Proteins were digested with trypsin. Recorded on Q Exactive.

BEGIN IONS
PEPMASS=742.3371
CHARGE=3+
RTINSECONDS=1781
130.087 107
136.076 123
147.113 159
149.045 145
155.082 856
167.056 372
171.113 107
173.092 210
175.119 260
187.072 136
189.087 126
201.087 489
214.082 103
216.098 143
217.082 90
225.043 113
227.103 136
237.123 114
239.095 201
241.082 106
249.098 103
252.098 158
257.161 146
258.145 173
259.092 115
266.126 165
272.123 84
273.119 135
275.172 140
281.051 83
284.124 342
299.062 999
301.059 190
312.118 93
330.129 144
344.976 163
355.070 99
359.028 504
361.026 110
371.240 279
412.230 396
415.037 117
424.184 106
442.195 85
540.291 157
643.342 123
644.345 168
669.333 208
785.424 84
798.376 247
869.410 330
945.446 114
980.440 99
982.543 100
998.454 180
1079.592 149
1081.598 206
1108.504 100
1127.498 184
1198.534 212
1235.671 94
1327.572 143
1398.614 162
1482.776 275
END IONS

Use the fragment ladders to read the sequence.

The neutral mass is 2223.989 Da for the 3+ precursor at m/z 742.3371.

The y series goes from the C-terminus, and its starting value is water plus a proton (19.018):
y1 147.113: +128.095 = K
y2 275.172: +128.059 = Q
y3 412.230: +137.058 = H
y4 540.291: +128.061 = Q
y5 669.333: +129.042 = E
y6 798.376: +129.043 = E
y7 869.410: +71.034 = A
y8 998.454: +129.044 = E
y9 1127.498: +129.044 = E
y10 1198.534: +71.036 = A
y11 1327.572: +129.038 = E
y12 1398.614: +71.042 = A
How far from the last y ion to MH+? 826.38 = a gap (residues unknown)

Reading from the N-terminal end, the b series starts at a proton (1.007):
b2 155.082: +154.075 = maybe G + P; order not shown
b3 284.124: +129.042 = E
b5 442.195: +158.071 = maybe A + S, or G + T; order not shown

From b 442.195, y 1398.614 and the neutral mass: 385.20 = a gap (residues unknown)

Combined: <gap 154.075>E<gap 158.071><gap 385.20>AEAEEAEEQHQK. These steps give only the mass of each gap.

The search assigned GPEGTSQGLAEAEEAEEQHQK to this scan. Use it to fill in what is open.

154.075 = GP (calculated 154.074)
158.071 = GT (calculated 158.069)
385.20 = SQGL (calculated 385.196)
The whole peptide comes to 2223.988 Da, against 2223.989 measured.

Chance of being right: 99%
Peak assignments:
130.087: y1-NH3
147.113: y1
155.082: b2
257.161: y2-H2O
258.145: y2-NH3
272.123: internal AEA
273.119: internal SQG
275.172: y2
284.124: b3
312.118: internal EAE-H2O
330.129: internal EAE
412.230: y3
424.184: b5-H2O
442.195: b5
540.291: y4
669.333: y5
798.376: y6
869.410: y7
980.440: y8-H2O
998.454: y8
1127.498: y9
1198.534: y10
1327.572: y11
1398.614: y12